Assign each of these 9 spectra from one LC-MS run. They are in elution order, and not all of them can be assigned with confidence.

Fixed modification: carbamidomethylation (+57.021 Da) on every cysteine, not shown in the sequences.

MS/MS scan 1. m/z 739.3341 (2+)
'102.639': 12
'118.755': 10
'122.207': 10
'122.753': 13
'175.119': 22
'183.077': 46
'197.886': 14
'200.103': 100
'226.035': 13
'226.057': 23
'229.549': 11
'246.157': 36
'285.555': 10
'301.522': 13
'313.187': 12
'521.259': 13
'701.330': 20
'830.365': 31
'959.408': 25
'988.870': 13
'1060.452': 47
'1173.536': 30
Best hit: none found
Observed mass: 1476.654 Da

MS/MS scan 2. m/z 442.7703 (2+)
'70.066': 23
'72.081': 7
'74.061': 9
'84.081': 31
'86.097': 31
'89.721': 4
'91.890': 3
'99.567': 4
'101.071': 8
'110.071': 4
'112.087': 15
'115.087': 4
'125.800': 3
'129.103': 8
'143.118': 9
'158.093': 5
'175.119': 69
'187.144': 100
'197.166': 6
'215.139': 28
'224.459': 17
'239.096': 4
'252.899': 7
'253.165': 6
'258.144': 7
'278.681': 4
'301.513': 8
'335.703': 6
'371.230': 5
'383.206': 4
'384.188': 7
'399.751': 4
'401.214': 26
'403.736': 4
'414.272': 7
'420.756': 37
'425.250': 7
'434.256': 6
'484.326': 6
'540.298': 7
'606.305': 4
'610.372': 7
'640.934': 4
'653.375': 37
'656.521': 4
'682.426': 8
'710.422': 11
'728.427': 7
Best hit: no peptide assigned
Observed mass: 883.526 Da

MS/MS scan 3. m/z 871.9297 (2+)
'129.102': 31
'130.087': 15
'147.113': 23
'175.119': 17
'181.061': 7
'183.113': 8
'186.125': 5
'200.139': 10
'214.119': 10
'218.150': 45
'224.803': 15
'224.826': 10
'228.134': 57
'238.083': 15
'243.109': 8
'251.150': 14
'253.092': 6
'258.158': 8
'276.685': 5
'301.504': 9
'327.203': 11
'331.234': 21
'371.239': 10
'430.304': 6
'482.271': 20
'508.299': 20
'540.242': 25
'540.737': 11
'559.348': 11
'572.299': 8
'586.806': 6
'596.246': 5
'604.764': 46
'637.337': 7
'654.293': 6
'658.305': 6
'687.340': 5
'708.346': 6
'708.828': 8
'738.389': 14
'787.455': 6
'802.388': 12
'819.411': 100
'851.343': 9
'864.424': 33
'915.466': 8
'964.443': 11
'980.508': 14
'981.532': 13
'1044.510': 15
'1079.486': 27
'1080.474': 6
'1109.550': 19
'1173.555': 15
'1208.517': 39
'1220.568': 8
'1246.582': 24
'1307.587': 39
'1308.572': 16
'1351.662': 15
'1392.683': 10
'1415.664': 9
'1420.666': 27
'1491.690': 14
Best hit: not identified
Observed mass: 1741.845 Da

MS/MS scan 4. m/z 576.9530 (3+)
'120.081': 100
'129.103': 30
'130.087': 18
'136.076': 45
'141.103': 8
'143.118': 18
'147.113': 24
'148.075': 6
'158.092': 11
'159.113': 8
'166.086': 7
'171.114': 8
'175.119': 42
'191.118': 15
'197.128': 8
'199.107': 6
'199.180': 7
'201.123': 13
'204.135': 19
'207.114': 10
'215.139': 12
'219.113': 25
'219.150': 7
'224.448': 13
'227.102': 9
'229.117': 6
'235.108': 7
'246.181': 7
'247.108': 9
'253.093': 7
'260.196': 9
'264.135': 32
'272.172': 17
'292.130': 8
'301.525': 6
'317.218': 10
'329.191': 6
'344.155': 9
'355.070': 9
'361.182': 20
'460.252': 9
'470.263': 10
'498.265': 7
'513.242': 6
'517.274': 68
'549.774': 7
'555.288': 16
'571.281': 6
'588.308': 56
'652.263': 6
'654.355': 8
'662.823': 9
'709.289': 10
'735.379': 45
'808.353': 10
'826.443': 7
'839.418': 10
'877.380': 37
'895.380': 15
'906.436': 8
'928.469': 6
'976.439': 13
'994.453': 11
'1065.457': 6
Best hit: unidentified
Observed mass: 1727.837 Da

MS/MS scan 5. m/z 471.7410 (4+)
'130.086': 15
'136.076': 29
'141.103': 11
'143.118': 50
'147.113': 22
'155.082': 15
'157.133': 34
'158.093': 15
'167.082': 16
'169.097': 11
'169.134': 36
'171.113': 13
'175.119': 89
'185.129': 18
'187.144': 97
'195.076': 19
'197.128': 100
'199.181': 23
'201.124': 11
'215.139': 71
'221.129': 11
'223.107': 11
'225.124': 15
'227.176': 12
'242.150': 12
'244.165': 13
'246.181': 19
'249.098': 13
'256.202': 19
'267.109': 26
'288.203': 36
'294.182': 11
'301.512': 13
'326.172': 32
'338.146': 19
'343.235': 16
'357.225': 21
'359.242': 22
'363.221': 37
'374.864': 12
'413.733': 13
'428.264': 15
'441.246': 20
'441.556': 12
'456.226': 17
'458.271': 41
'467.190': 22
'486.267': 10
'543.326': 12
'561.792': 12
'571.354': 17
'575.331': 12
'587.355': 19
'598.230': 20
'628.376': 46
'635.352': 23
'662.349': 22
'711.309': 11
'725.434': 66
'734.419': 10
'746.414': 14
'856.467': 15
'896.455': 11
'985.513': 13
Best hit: DPLDPLFDDAAFHAAIR
ID confidence: speculative, 30%
Runners-up: nothing close
Observed mass: 1882.935 Da
Identified fragments:
'130.086': 15 "unassigned"
'136.076': 29 "unassigned"
'141.103': 11 "unassigned"
'143.118': 50 "unassigned"
'147.113': 22 "unassigned"
'155.082': 15 "unassigned"
'157.133': 34 "unassigned"
'158.093': 15 "y1-NH3+"
'167.082': 16 "unassigned"
'169.097': 11 "unassigned"
'169.134': 36 "unassigned"
'171.113': 13 "unassigned"
'175.119': 89 "y1+"
'185.129': 18 "unassigned"
'187.144': 97 "unassigned"
'195.076': 19 "b2-H2O+"
'197.128': 100 "unassigned"
'199.181': 23 "unassigned"
'201.124': 11 "unassigned"
'215.139': 71 "unassigned"
'221.129': 11 "unassigned"
'223.107': 11 "unassigned"
'225.124': 15 "unassigned"
'227.176': 12 "unassigned"
'242.150': 12 "unassigned"
'244.165': 13 "unassigned"
'246.181': 19 "unassigned"
'249.098': 13 "unassigned"
'256.202': 19 "unassigned"
'267.109': 26 "unassigned"
'288.203': 36 "y2+"
'294.182': 11 "unassigned"
'301.512': 13 "unassigned"
'326.172': 32 "b3+"
'338.146': 19 "unassigned"
'343.235': 16 "unassigned"
'357.225': 21 "unassigned"
'359.242': 22 "y3+"
'363.221': 37 "unassigned"
'374.864': 12 "unassigned"
'413.733': 13 "unassigned"
'428.264': 15 "unassigned"
'441.246': 20 "unassigned"
'441.556': 12 "unassigned"
'456.226': 17 "unassigned"
'458.271': 41 "unassigned"
'467.190': 22 "unassigned"
'486.267': 10 "unassigned"
'543.326': 12 "unassigned"
'561.792': 12 "unassigned"
'571.354': 17 "unassigned"
'575.331': 12 "unassigned"
'587.355': 19 "unassigned"
'598.230': 20 "unassigned"
'628.376': 46 "unassigned"
'635.352': 23 "unassigned"
'662.349': 22 "unassigned"
'711.309': 11 "unassigned"
'725.434': 66 "unassigned"
'734.419': 10 "unassigned"
'746.414': 14 "unassigned"
'856.467': 15 "y8+"
'896.455': 11 "unassigned"
'985.513': 13 "unassigned"

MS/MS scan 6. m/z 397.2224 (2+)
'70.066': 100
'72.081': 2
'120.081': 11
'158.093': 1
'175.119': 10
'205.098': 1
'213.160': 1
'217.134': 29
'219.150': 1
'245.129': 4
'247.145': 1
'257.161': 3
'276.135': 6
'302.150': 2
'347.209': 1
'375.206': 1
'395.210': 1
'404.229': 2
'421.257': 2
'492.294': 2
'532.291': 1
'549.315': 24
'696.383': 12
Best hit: IMGFGLR
ID confidence: tentative, 45%
Runners-up: nothing close
Observed mass: 792.430 Da
Identified fragments:
'70.066': 100 "unassigned"
'72.081': 2 "unassigned"
'120.081': 11 "F immonium"
'158.093': 1 "y1-NH3+"
'175.119': 10 "y1+"
'205.098': 1 "unassigned"
'213.160': 1 "unassigned"
'217.134': 29 "unassigned"
'219.150': 1 "unassigned"
'245.129': 4 "b2+"
'247.145': 1 "unassigned"
'257.161': 3 "unassigned"
'276.135': 6 "unassigned"
'302.150': 2 "b3+"
'347.209': 1 "unassigned"
'375.206': 1 "internal GFGL"
'395.210': 1 "unassigned"
'404.229': 2 "unassigned"
'421.257': 2 "unassigned"
'492.294': 2 "y4+"
'532.291': 1 "y5-NH3+"
'549.315': 24 "y5+"
'696.383': 12 "unassigned"

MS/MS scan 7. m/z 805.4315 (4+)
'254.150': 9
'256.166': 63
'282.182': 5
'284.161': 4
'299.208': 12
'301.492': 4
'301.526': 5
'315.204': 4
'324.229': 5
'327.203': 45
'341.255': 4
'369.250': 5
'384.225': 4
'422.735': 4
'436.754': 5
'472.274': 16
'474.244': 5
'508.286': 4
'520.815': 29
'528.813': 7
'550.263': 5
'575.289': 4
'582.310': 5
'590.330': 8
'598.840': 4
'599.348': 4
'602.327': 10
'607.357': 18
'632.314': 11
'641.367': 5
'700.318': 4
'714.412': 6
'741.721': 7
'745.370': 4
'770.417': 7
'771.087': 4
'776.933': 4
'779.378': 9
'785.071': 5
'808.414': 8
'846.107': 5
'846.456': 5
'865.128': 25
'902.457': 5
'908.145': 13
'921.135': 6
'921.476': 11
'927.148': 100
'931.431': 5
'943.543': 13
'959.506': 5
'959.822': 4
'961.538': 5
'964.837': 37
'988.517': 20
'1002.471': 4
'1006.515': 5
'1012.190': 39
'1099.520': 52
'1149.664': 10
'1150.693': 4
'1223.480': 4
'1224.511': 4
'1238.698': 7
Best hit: AIAALGEGLAEGEDRNVLFHDAVRPLLSER
ID confidence: good, 90%
Runners-up: nothing close
Species: Streptomyces peucetius
Observed mass: 3217.697 Da
Stretches of unproven order: A1-I2, A10-E11, G12-D14, R15-V17, L18-D21, A22-R24, P25-R30
Identified fragments:
'254.150': 9 "unassigned"
'256.166': 63 "b3+"
'282.182': 5 "unassigned"
'284.161': 4 "unassigned"
'299.208': 12 "a4+"
'301.492': 4 "unassigned"
'301.526': 5 "unassigned"
'315.204': 4 "unassigned"
'324.229': 5 "internal PLL"
'327.203': 45 "b4+"
'341.255': 4 "unassigned"
'369.250': 5 "internal IAAL"
'384.225': 4 "unassigned"
'422.735': 4 "unassigned"
'436.754': 5 "unassigned"
'472.274': 16 "unassigned"
'474.244': 5 "unassigned"
'508.286': 4 "unassigned"
'520.815': 29 "y9++"
'528.813': 7 "unassigned"
'550.263': 5 "unassigned"
'575.289': 4 "unassigned"
'582.310': 5 "unassigned"
'590.330': 8 "unassigned"
'598.840': 4 "unassigned"
'599.348': 4 "y5-H2O+"
'602.327': 10 "unassigned"
'607.357': 18 "unassigned"
'632.314': 11 "unassigned"
'641.367': 5 "y16+++"
'700.318': 4 "unassigned"
'714.412': 6 "y6+"
'741.721': 7 "y19+++"
'745.370': 4 "unassigned"
'770.417': 7 "unassigned"
'771.087': 4 "unassigned"
'776.933': 4 "y13++"
'779.378': 9 "unassigned"
'785.071': 5 "unassigned"
'808.414': 8 "y21+++"
'846.107': 5 "y22+++"
'846.456': 5 "unassigned"
'865.128': 25 "y23+++"
'902.457': 5 "unassigned"
'908.145': 13 "y24+++"
'921.135': 6 "unassigned"
'921.476': 11 "unassigned"
'927.148': 100 "y25+++"
'931.431': 5 "unassigned"
'943.543': 13 "unassigned"
'959.506': 5 "unassigned"
'959.822': 4 "unassigned"
'961.538': 5 "y16++"
'964.837': 37 "y26+++"
'988.517': 20 "y27+++"
'1002.471': 4 "unassigned"
'1006.515': 5 "unassigned"
'1012.190': 39 "y28+++"
'1099.520': 52 "unassigned"
'1149.664': 10 "unassigned"
'1150.693': 4 "unassigned"
'1223.480': 4 "unassigned"
'1224.511': 4 "unassigned"
'1238.698': 7 "unassigned"

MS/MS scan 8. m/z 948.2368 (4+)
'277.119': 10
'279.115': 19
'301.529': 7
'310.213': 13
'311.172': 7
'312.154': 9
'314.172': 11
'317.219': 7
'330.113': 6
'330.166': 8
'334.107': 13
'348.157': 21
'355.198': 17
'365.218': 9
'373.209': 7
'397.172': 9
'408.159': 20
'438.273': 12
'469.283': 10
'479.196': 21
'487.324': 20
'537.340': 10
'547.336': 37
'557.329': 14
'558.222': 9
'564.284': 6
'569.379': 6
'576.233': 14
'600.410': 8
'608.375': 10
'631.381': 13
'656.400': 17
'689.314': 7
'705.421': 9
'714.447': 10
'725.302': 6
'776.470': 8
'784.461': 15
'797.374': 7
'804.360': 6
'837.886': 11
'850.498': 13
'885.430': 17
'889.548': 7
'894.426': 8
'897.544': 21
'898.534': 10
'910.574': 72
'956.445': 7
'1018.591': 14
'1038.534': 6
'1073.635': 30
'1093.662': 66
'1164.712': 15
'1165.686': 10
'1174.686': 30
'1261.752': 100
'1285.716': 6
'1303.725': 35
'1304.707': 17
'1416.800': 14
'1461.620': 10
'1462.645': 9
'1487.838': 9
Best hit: unidentified
Observed mass: 3788.918 Da

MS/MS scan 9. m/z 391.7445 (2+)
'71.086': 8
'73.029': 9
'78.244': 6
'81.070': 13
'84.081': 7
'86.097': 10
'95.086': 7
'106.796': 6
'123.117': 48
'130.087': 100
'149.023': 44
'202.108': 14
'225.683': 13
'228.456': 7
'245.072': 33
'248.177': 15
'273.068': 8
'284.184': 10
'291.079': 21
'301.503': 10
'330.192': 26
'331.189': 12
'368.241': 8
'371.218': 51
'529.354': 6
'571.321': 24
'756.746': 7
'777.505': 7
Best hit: not identified
Observed mass: 781.474 Da

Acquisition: Sample species: Streptomyces peucetius subsp. caesius. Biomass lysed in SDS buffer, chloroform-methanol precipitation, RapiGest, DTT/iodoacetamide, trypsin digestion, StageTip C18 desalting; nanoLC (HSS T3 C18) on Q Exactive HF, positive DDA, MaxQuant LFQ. The sample was digested using trypsin. Acquired on Q Exactive HF with HCD.